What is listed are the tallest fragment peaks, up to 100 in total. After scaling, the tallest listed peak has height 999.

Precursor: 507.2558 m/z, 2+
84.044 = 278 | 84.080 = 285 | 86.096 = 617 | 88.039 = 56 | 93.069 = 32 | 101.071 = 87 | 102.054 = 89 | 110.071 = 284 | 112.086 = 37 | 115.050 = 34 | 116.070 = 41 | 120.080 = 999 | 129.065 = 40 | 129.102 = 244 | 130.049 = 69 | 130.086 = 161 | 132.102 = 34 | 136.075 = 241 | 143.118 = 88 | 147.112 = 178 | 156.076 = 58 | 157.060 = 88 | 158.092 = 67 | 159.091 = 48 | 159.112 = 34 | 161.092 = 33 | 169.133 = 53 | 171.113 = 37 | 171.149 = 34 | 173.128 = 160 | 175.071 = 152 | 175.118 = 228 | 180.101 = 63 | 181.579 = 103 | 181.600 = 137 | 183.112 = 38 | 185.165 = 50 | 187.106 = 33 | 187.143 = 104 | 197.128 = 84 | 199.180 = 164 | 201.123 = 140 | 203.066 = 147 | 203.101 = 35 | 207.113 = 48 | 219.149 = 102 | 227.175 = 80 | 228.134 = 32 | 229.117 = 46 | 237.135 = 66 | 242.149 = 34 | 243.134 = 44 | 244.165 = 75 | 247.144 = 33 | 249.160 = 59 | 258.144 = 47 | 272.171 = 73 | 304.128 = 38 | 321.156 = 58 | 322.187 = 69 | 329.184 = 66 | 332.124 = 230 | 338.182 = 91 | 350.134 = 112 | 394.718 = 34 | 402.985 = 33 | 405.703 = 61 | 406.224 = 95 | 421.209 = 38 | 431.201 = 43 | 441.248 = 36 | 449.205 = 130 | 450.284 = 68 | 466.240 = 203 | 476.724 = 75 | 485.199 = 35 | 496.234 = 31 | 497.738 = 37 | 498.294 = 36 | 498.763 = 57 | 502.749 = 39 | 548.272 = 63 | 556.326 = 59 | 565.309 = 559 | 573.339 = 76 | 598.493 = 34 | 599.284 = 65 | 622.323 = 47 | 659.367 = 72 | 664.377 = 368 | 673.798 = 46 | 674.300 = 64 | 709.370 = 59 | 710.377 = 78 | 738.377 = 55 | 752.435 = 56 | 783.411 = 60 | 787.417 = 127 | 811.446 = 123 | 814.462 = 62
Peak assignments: Imm-Q-NH3 at 84.044; a1 at 88.039; Imm-Q at 101.071; Imm-R-NH3 at 112.086; Imm-F at 120.080; Imm-Y at 136.075; y1-NH3 at 158.092; a2 at 175.071; y1 at 175.118; b2 at 203.066; y2-NH3 at 321.156; b3-H2O at 332.124; y2 at 338.182; b3 at 350.134; y6 2+ at 406.224; a4 at 421.209; b4 at 449.205; y3 at 466.240; b5 at 548.272; y4 at 565.309; y5 at 664.377; y6 at 811.446
Best hit: DSFVVQYR
Chance of being right: 0.99
Other possibilities: none in contention
Modified residues: none; Share of listed intensity explained: 42%; Cleavages seen: 6 of 7; Organism: Homo sapiens; Termini: one end was not made by the enzyme; Residues whose order the peaks leave open: D1-S2

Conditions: Organism(s): Homo sapiens. Conditions of this sample: material: sural nerve tissue, fresh frozen; extract: RIPA buffer then 8 M urea, Bullet Blender; dose: 10000 µg tissue. Enzyme: trypsin. Setup: Orbitrap Eclipse, HCD.